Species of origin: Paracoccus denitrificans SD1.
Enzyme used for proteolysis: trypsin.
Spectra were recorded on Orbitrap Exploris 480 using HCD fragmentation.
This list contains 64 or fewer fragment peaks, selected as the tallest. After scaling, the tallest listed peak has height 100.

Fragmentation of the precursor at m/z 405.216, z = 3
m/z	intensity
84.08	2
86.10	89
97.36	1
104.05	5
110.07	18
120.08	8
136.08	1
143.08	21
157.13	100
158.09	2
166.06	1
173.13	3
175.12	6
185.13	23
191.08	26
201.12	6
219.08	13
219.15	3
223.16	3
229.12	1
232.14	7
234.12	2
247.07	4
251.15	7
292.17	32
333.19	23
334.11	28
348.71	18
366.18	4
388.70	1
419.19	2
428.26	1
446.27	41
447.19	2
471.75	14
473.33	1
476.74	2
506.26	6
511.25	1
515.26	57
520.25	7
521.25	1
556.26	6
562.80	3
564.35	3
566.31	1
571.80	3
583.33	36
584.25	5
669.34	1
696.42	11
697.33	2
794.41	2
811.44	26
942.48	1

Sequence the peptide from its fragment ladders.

The precursor at m/z 405.216, charge 3+, has a neutral mass of 1212.626 Da.

The y ladder begins at 19.018 (water plus a proton) and is read from the C-terminus:
y1 175.12: +156.10 = R
y2 232.14: +57.02 = G
y3 333.19: +101.05 = T
y4 446.27: +113.08 = L/I
y5 583.33: +137.06 = H
y6 696.42: +113.09 = L/I
y7 811.44: +115.02 = D
y8 942.48: +131.04 = M
Spacing between the final y ion and MH+: 271.15 = a gap, not read here

These steps get as far as <gap 271.15>MDLHLTGR, leaving the gaps open. L stands for leucine or isoleucine, which have the same mass.

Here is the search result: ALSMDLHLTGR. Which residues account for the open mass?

271.15 Da is ALS, whose residues add up to 271.153.
Total: 1212.628 Da calculated, 1212.626 Da from the precursor.

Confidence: secure, 99%
Ions assigned:
ion	m/z
imm. L/I	86.10
imm. M	104.05
imm. H	110.07
a2	157.13
y1-NH3	158.09
internal LS-CO	173.13
y1	175.12
b2	185.13
internal SM-CO	191.08
internal LS	201.12
internal SM	219.08
internal LH-CO	223.16
internal DL	229.12
y2	232.14
internal MD	247.07
internal LH	251.15
y5++	292.17
y3	333.19
internal SMD	334.11
y6++	348.71
internal DLH	366.18
y4-H2O	428.26
y4	446.27
internal LSMD	447.19
y8++	471.75
y9-H2O++	506.26
y9++	515.26
y10-H2O++	562.80
y5-NH3	566.31
y10++	571.80
y5	583.33
y6	696.42
y7-NH3	794.41
y7	811.44
y8	942.48